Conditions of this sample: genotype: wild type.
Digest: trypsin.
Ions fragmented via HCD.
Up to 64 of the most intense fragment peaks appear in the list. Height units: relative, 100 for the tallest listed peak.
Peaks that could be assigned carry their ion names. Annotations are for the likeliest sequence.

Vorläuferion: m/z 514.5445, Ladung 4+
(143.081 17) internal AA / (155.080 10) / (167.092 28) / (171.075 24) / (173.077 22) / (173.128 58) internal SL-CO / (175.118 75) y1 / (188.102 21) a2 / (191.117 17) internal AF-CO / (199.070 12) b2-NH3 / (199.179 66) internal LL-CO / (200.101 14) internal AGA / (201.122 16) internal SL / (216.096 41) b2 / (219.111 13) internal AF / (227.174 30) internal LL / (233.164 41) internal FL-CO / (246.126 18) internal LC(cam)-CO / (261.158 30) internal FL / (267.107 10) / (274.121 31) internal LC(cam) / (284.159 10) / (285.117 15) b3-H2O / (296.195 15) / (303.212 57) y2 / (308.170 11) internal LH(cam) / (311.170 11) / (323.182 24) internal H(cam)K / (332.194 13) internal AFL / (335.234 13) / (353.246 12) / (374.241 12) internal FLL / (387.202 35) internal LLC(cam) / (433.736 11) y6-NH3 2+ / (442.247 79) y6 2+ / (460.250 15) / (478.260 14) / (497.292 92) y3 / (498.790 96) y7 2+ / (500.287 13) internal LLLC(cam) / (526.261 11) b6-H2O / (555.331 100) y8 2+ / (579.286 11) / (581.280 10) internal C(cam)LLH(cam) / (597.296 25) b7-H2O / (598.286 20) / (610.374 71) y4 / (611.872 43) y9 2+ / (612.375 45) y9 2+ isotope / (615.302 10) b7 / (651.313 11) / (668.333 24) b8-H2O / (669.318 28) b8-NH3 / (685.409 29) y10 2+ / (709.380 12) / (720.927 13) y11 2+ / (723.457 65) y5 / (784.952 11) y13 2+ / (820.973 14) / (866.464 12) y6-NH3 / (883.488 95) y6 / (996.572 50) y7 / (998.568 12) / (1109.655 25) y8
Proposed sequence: NTSLAGAAFLLLC(cam)LLH(cam)KR
Reliability: 90%
Precursor mass error: +1.5 ppm
Intensity explained: 86%
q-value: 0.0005